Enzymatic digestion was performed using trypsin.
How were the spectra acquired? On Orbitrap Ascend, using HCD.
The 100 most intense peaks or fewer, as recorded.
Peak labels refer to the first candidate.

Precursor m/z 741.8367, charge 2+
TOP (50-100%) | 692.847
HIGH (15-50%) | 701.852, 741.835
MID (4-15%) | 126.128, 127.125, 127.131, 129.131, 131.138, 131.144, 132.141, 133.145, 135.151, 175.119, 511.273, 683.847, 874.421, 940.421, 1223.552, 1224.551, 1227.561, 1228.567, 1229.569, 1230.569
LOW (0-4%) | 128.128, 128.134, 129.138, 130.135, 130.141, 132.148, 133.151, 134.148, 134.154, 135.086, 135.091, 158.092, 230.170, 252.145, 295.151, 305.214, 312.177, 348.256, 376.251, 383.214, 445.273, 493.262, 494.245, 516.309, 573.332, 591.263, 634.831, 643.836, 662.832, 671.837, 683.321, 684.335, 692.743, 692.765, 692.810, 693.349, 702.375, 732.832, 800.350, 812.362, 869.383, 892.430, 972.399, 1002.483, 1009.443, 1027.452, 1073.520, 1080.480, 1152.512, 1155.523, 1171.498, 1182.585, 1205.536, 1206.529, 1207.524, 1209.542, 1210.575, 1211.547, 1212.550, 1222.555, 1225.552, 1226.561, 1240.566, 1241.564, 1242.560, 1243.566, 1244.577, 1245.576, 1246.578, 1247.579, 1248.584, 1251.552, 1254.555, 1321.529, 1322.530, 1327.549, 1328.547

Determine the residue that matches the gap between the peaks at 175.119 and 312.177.
Spacing 137.058 -> histidine (H), residue mass 137.059.

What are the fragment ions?
  175.119 y1
  312.177 y2
  383.214 y3
  511.273 y4
  683.321 y6
  812.362 y7
  869.383 y8
  940.421 y9
  376.251 b1
  800.350 b5
  972.399 b7
  1171.498 b9
  158.092 y1-NH3
  295.151 y2-NH3
  493.262 y4-H2O
  494.245 y4-NH3
  1009.443 y10-H3PO4
  445.273 b2-H3PO4
  516.309 b3-H3PO4
  573.332 b4-H3PO4
  702.375 b5-H3PO4
  874.421 b7-H3PO4
  1002.483 b8-H3PO4
  1073.520 b9-H3PO4
  1210.575 b10-H3PO4
  348.256 a1
  692.847 parent-H3PO4++
  732.832 parent-H2O++
  741.835 parent++
  305.214 tag ion
  126.128 reporter ion
  127.125 reporter ion
  127.131 reporter ion
  128.128 reporter ion
  128.134 reporter ion
  129.131 reporter ion
  129.138 reporter ion
  130.135 reporter ion
  130.141 reporter ion
  131.138 reporter ion
  131.144 reporter ion
  132.141 reporter ion
  132.148 reporter ion
  133.145 reporter ion
  133.151 reporter ion
  134.148 reporter ion
  134.154 reporter ion
  135.151 reporter ion
  693.349 parent-H3PO4++ isotope

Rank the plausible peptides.
[+304.2071]-AS[+79.9663]AGEGDQAHR
Est. probability: 0.99
Next best: n/a